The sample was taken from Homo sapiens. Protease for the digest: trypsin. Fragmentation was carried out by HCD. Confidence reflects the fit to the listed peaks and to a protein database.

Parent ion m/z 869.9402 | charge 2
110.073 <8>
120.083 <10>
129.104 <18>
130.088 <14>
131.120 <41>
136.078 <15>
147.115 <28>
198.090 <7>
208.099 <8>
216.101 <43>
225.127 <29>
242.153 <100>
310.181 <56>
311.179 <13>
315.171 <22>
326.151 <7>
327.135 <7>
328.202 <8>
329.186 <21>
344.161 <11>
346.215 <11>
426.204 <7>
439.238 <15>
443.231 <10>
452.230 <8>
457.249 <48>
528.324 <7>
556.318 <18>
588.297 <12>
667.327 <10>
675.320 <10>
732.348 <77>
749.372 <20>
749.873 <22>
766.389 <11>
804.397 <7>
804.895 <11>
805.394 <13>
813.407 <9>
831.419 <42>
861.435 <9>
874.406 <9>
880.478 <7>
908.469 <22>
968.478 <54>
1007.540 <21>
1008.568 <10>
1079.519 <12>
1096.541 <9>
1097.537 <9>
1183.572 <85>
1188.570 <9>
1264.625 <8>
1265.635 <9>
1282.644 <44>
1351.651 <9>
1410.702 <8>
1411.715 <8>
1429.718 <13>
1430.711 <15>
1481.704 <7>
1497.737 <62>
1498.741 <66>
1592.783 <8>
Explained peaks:
y1: 147.115
y2: 310.181
y4: 588.297
y5: 675.320
y6: 732.348
y7: 831.419
y8: 968.478
y9: 1096.541
y10: 1183.572
y12: 1410.702
y13: 1497.737
y13²⁺: 749.372
y14²⁺: 813.407
b2: 242.153
b3: 329.186
b4: 457.249
b5: 556.318
b8: 908.469
b9: 1007.540
b12: 1282.644
b13: 1429.718
b14: 1592.783
y1-H2O: 129.104
y1-NH3: 130.088
y9-NH3: 1079.519
y14-H2O²⁺: 804.397
y14-NH3²⁺: 804.895
b2-NH3: 225.127
b3-H2O: 311.179
b4-H2O: 439.238
b12-H2O: 1264.625
a5: 528.324
a8: 880.478
parent-NH3²⁺: 861.435
int(QS-H2O): 198.090
int(QS): 216.101
int(SQV): 315.171
int(QSQ-H2O): 326.151
int(QSQ): 344.161
int(QSQV): 443.231
int(VSQH): 452.230
immonium H: 110.073
immonium F: 120.083
immonium Y: 136.078
y13²⁺ 13C: 749.873
y14-NH3²⁺ 13C: 805.394
y9 13C: 1097.537
b12-H2O 13C: 1265.635
y12 13C: 1411.715
b13 13C: 1430.711
y13 13C: 1498.741
Peptide candidates:
* IQSQVSQHVGSMFYK (confidence 0.99)
Modified residues: none
Molecular formula: C77H119N21O23S
Calculated monoisotopic mass: 1737.8508 Da
Precursor error: +8.6 ppm
Explained intensity: 89%
Bond coverage: 14 of 14
Species: Homo sapiens
Neutral mass: 1737.866 Da